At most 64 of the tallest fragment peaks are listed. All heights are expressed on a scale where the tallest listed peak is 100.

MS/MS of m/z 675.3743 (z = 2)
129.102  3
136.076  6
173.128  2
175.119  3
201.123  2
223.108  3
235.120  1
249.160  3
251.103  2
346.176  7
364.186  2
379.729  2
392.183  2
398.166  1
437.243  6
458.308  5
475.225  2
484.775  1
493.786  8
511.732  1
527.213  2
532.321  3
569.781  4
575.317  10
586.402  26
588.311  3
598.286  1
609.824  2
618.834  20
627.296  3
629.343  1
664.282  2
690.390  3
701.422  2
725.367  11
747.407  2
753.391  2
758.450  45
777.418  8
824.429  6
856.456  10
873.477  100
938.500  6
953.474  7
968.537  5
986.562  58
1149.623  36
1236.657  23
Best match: ISYIDGDKGILR - firm
Modified residues: none; Molecular formula: C60H100N16O19; Theoretical neutral mass: 1348.7351 Da; Explained intensity: 82%; Backbone bonds with an ion: 8 of 11; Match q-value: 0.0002; From protein: Citrate synthase (PPAR00522_LOCUS16963, A0A7S0VEM7)
Peaks accounted for: 136.076 is imm. Y, 173.128 is a2, 175.119 is y1, 201.123 is b2, 223.108 is int(SY-CO), 251.103 is int(SY), 346.176 is b3-H2O, 364.186 is b3, 379.729 is y7²⁺, 392.183 is int(YID), 437.243 is y8²⁺, 458.308 is y4, 484.775 is y9-H2O²⁺, 493.786 is y9²⁺, 575.317 is y10²⁺, 586.402 is y5, 609.824 is y11-H2O²⁺, 618.834 is y11²⁺, 758.450 is y7, 856.456 is y8-NH3, 873.477 is y8, 986.562 is y9, 1149.623 is y10, 1236.657 is y11

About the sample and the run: The sample material stems from Polytomella sp. SAG 198.80. Recorded for this sample: strain: SAG 198.80; material: cells; medium: HBP medium with butyrate (1 gC/L); time: exponential growth phase. The protease used was trypsin. Spectrometer: Q Exactive HF.